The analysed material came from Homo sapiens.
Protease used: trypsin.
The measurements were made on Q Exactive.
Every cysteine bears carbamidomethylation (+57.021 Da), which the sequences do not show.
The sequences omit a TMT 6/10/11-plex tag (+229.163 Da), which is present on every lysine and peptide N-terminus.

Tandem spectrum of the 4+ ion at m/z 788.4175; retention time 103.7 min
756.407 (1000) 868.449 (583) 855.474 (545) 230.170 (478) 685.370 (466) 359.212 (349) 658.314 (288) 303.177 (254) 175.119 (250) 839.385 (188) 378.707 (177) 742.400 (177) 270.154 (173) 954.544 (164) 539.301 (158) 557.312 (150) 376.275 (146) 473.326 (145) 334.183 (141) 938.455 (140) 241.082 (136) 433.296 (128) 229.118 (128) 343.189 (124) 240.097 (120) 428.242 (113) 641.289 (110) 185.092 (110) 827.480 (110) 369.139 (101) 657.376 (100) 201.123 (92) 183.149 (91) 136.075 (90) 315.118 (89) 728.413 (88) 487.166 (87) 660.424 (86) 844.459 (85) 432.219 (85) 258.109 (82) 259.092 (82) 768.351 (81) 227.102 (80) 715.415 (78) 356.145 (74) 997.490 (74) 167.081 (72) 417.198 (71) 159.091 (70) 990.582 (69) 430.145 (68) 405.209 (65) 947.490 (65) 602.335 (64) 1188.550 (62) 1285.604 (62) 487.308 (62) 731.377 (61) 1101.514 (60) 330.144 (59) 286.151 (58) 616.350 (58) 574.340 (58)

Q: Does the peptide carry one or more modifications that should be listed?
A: No, nothing to report.

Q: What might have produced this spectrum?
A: EPTQAVVEEQVLDKEEPLPEEQR, 99%

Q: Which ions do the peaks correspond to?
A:
b5: 756.407
y7: 868.449
b6: 855.474
whole tag: 230.170
b4: 685.370
b1: 359.212
y5: 658.314
y2: 303.177
y1: 175.119
y10++: 742.400
b7: 954.544
b3-H2O: 539.301
b3: 557.312
internal EE-H2O: 241.082
internal VE: 229.118
internal EQ-H2O: 240.097
y5-NH3: 641.289
a6: 827.480
a4: 657.376
internal VE-CO: 201.123
a5: 728.413
y3: 432.219
internal EQ: 258.109
internal EE: 259.092
internal EP: 227.102
internal LDKE: 715.415
internal EEP: 356.145
y8: 997.490
internal DKE: 602.335
internal KE: 487.308
internal DKEE: 731.377
y2-NH3: 286.151
internal KEE: 616.350